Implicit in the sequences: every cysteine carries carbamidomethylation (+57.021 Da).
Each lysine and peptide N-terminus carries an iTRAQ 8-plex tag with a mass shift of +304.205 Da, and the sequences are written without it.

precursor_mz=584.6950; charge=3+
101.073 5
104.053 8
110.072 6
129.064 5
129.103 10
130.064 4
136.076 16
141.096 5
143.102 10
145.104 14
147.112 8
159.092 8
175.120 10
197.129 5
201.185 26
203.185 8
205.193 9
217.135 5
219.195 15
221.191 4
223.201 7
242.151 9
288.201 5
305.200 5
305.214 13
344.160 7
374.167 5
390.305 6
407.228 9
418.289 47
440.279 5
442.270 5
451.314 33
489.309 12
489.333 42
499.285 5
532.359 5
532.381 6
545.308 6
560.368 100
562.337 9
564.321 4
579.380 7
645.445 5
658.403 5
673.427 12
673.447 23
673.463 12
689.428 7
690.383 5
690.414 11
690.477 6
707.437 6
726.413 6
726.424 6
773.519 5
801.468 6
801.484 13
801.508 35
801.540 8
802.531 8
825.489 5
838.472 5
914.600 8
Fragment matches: y1 = 451.31; y2 = 579.38; y3 = 707.44; y4 = 838.47; b1 = 418.29; b2 = 489.33; b3 = 560.37; b4 = 673.46; b5 = 801.51; b6 = 914.60; y3-H2O = 689.43; y3-NH3 = 690.41; a1 = 390.31; a3 = 532.38; a5 = 773.52; int. LQ = 242.15; M immonium = 104.05; tag ion = 305.21
Matches:
#1 LAALQLMQQK, probable
Mods: only the fixed ones | Error: +2.4 ppm | Share of listed intensity explained: 49% | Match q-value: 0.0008 | Source protein: Clustered mitochondria protein homolog (CLUH, A0ABI8AGX8) | Species: Felis catus | Measured neutral mass: 1751.063 Da

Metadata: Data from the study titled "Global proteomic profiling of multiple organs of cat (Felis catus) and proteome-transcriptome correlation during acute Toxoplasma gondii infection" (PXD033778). Sample source (organism): Felis catus. Recorded for this sample: time: 7 days post-infection. Proteins were digested with trypsin. Data were collected on TripleTOF 5600.